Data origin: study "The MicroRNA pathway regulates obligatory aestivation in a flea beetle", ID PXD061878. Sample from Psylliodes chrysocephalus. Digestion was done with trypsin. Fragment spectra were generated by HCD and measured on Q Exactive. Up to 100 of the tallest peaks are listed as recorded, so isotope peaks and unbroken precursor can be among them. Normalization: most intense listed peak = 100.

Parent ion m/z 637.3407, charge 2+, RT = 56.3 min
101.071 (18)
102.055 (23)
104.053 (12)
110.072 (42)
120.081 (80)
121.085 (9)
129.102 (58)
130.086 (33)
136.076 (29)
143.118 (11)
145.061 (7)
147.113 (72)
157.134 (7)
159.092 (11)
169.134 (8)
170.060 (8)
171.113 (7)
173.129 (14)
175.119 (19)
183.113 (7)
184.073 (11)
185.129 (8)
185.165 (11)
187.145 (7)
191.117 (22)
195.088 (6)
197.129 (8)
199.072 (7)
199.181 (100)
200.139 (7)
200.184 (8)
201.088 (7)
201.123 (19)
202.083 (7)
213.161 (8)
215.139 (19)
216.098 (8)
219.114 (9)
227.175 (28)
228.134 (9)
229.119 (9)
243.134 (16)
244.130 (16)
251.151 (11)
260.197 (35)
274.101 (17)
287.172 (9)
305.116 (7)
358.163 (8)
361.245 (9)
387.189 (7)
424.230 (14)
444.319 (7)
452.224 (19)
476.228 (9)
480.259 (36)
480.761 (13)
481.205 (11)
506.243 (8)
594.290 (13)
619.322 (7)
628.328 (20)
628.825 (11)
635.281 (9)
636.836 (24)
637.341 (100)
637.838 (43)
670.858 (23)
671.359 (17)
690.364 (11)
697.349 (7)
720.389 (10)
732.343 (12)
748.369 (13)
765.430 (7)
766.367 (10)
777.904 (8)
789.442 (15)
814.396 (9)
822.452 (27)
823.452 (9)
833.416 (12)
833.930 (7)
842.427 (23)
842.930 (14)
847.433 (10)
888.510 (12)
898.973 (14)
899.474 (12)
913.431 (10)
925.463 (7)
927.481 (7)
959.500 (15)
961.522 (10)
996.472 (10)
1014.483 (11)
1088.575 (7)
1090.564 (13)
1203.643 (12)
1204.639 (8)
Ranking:
1) GSGLHGWAFTLK - 0.99
Modifications: none; Monoisotopic mass: 1272.6615 Da; Mass error: +4.2 ppm; Explained intensity: 43%; Bond coverage: 9 of 11; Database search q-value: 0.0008; Protein match: Tr-type G domain-containing protein (PSYICH_LOCUS7220, A0A9P0CXX5); Location: 218-229; Neutral mass: 1272.667 Da
Explained peaks: 147.113 is y1, 260.197 is y2, 361.245 is y3, 765.430 is y6, 822.452 is y7, 480.259 is y8²⁺, 145.061 is b2, 202.083 is b3, 452.224 is b5, 766.367 is b8, 913.431 is b9, 1014.483 is b10, 129.102 is y1-H2O, 130.086 is y1-NH3, 184.073 is b3-H2O, 996.472 is b10-H2O, 424.230 is a5, 628.328 is p-H2O²⁺, 637.341 is p²⁺, 506.243 is WAFT internal, 110.072 is immonium H, 120.081 is immonium F, 159.092 is immonium W, 121.085 is immonium F isotope, 480.761 is y8²⁺ isotope, 628.825 is p-H2O²⁺ isotope, 637.838 is p²⁺ isotope, 823.452 is y7 isotope